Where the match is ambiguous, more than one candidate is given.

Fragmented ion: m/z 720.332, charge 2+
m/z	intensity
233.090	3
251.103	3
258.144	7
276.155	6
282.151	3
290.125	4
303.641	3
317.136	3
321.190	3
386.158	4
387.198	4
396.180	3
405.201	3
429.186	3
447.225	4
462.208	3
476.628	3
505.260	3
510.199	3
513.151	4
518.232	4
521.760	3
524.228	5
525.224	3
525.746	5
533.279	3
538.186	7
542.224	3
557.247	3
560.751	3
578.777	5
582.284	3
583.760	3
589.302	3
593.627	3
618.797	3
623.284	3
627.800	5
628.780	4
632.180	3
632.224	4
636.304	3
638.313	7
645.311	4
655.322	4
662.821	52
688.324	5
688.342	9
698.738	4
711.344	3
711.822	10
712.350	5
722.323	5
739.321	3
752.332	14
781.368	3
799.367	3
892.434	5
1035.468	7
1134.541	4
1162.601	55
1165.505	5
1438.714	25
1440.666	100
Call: DHRDVEPWEEK
Probability: 99%
Molecular formula: C62H90N18O22; Explained intensity: 25%; Cleavages seen: 6 of 10; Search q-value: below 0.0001; Protein's organism: Caulobacter vibrioides; Order not fixed by the main ion series: H2-D4, P7-W8, E10-K11
Peak assignments:
233.090	3	?
251.103	3	?
258.144	7	y(2)-H2O+
276.155	6	y(2)+
282.151	3	?
290.125	4	?
303.641	3	?
317.136	3	?
321.190	3	?
386.158	4	?
387.198	4	?
396.180	3	?
405.201	3	y(3)+
429.186	3	?
447.225	4	?
462.208	3	?
476.628	3	?
505.260	3	?
510.199	3	?
513.151	4	?
518.232	4	b(8)++
521.760	3	?
524.228	5	b(4)+
525.224	3	?
525.746	5	?
533.279	3	?
538.186	7	?
542.224	3	internal-EPWE
557.247	3	?
560.751	3	?
578.777	5	?
582.284	3	?
583.760	3	?
589.302	3	?
593.627	3	?
618.797	3	?
623.284	3	b(5)+
627.800	5	?
628.780	4	?
632.180	3	?
632.224	4	?
636.304	3	?
638.313	7	?
645.311	4	?
655.322	4	?
662.821	52	y(10)++
688.324	5	y(5)+
688.342	9	?
698.738	4	?
711.344	3	?
711.822	10	precursor-NH3++
712.350	5	?
722.323	5	?
739.321	3	?
752.332	14	b(6)+
781.368	3	?
799.367	3	y(6)-H2O+
892.434	5	?
1035.468	7	b(8)+
1134.541	4	?
1162.601	55	?
1165.505	5	?
1438.714	25	?
1440.666	100	?

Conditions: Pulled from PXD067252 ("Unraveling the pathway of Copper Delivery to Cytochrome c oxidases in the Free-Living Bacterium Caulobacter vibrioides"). Derived from Caulobacter vibrioides NA1000. The sample: strain: NA1000; material: whole cells. The peptides come from proteins digested with trypsin. Data were collected on timsTOF Pro.